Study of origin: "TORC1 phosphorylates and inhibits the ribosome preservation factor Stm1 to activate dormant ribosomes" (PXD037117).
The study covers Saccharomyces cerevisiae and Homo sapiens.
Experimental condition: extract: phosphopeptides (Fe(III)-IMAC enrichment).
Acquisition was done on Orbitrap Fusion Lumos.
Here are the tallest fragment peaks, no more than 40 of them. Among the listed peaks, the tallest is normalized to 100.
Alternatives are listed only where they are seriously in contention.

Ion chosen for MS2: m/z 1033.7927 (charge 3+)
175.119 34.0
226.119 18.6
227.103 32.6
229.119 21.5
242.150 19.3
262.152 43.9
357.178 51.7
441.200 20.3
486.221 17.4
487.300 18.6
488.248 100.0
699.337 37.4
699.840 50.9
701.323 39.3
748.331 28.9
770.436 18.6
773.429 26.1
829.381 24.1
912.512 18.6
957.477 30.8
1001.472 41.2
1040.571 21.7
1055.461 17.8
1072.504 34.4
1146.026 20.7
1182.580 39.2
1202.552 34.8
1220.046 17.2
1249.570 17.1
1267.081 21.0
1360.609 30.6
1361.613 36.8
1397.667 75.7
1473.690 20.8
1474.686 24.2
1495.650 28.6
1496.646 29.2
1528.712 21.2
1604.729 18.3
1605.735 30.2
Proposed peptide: none found
Precursor neutral mass: 3098.356 Da